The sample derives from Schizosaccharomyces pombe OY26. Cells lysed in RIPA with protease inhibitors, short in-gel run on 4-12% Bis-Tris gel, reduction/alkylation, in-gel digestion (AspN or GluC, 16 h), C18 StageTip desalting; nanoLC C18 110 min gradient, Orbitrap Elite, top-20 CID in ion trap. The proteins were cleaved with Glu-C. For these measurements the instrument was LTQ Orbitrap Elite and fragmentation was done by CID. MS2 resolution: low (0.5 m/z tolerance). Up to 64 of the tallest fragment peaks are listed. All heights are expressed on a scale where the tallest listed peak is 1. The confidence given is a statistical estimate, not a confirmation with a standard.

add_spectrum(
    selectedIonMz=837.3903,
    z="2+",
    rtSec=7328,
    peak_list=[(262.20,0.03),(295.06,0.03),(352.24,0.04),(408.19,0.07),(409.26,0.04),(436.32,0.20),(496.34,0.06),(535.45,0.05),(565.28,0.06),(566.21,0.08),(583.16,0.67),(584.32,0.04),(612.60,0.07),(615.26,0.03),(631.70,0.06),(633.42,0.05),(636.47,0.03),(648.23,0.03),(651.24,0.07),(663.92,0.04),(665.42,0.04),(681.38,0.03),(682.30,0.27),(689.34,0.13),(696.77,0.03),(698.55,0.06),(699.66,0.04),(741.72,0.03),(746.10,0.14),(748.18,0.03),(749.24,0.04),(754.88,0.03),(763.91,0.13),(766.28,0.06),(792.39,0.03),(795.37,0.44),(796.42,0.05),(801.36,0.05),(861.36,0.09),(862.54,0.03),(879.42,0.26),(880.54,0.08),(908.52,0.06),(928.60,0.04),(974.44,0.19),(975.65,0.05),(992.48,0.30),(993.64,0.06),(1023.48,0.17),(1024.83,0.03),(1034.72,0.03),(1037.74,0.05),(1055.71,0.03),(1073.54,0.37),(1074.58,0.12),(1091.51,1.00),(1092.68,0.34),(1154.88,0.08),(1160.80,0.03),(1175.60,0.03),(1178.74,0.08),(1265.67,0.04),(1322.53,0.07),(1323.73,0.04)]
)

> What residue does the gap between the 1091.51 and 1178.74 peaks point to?
Observed 87.23, residue mass 87.03, matched to serine (S).

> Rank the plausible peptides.
1. TYSPAMDILVSSNFE - 0.99

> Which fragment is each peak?
295.06 [y2], 352.24 [b3], 496.34 [y4], 565.28 [y5-H2O], 566.21 [y5-NH3], 583.16 [y5], 584.32 [y5 13C], 651.24 [b6], 682.30 [y6], 766.28 [b7], 795.37 [y7], 796.42 [y7 13C], 861.36 [b8-H2O], 862.54 [b8-H2O 13C], 879.42 [b8], 880.54 [b8 13C], 908.52 [y8], 974.44 [b9-H2O], 992.48 [b9], 993.64 [b9 13C], 1023.48 [y9], 1073.54 [b10-H2O], 1074.58 [b10-H2O 13C], 1091.51 [b10], 1092.68 [b10 13C], 1178.74 [b11], 1265.67 [b12], 1322.53 [y12]

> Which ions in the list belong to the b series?
b3, b6, b7, b8, b9, b10, b11 and b12.